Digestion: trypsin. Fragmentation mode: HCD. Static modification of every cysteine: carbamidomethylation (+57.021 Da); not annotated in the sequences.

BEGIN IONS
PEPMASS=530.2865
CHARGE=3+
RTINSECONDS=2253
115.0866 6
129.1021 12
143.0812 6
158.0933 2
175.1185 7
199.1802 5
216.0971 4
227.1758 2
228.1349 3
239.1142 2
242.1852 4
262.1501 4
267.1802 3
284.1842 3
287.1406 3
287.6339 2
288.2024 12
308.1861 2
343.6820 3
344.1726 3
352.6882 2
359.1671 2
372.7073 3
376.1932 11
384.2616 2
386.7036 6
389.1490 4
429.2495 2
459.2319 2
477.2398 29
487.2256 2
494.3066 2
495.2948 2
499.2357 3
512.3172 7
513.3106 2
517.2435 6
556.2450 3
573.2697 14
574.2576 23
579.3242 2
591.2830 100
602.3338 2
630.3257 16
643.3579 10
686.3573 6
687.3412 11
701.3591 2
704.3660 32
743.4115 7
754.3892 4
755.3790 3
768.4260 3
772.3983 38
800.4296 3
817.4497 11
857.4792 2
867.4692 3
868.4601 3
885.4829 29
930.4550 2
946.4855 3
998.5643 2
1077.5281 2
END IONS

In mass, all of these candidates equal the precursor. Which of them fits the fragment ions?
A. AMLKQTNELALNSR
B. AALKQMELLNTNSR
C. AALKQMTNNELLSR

B. Matched b and y ions per candidate: 3 for A, 18 for B and 9 for C.

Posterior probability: 99%
Ions assigned: 175.1185 y1, 262.1501 y2, 376.1932 y3, 477.2398 y4, 591.2830 y5, 704.3660 y6, 352.6882 y6++, 817.4497 y7, 946.4855 y8, 1077.5281 y9, 143.0812 b2, 384.2616 b4, 512.3172 b5, 643.3579 b6, 772.3983 b7, 386.7036 b7++, 885.4829 b8, 998.5643 b9, 158.0933 y1-NH3, 359.1671 y3-NH3, 459.2319 y4-H2O, 573.2697 y5-H2O, 574.2576 y5-NH3, 287.1406 y5-H2O++, 287.6339 y5-NH3++, 686.3573 y6-H2O, 687.3412 y6-NH3, 343.6820 y6-H2O++, 344.1726 y6-NH3++, 800.4296 y7-NH3, 494.3066 b5-H2O, 495.2948 b5-NH3, 754.3892 b7-H2O, 755.3790 b7-NH3, 867.4692 b8-H2O, 868.4601 b8-NH3, 115.0866 a2, 199.1802 internal-LL-CO, 216.0971 internal-NT, 227.1758 internal-LL, 228.1349 internal-LN, 242.1852 internal-LK, 389.1490 internal-QME, 517.2435 internal-KQME